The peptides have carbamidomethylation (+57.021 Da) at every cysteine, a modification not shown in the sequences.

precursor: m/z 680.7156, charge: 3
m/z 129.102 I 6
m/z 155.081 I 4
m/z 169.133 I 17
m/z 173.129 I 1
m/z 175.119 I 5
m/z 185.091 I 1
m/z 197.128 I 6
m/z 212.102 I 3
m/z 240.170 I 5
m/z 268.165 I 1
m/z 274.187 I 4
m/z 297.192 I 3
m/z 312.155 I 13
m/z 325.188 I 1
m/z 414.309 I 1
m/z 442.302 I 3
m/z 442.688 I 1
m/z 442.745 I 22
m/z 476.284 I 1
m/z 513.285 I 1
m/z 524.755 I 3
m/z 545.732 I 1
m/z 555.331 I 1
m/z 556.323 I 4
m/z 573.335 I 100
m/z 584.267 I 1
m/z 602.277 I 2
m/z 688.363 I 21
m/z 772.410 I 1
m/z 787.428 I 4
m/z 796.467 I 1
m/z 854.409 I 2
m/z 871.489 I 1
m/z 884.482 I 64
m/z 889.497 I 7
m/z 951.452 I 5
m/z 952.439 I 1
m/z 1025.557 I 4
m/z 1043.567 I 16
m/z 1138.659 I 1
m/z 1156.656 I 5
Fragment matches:
175.119,y1 +R
476.284,y4 +SIT
573.335,y5 +P
688.363,y6 +D
787.428,y7 +V
884.482,y8 +P
442.745,y8(2+)
442.302,b4
889.497,b9
1043.567,b11 +PG
1156.656,b12 +I
871.489,b9-H2O
1025.557,b11-H2O
513.285,b11-H2O(2+)
414.309,a4
155.081,int GP
169.133,int PV-CO
185.091,int PS
197.128,int PV
212.102,int GPG
268.165,int PGI
312.155,int PVD
325.188,int GPGI
Candidates, best first:
  KITVSTTTGPGIPVDPSITR: 0.90
Mods: none
Formula: C89H154N24O30
Calculated monoisotopic mass: 2039.1263 Da
Cleavages seen: 9 of 19
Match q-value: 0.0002
Protein match: Large ribosomal subunit protein uL1 (rplA, P9WHC7)
Precursor neutral mass: 2039.125 Da
Order not shown by the fragments: K1-V4, S5-G9, P10-G11, S17-T19

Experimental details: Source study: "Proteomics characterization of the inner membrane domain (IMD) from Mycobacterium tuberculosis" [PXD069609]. Species: Mycobacterium tuberculosis TBR27. Recorded for this sample: material: inner membrane domain fraction; medium: Middlebrook 7H9 with OADC. Digestion enzyme: trypsin. The spectra were recorded on Q Exactive.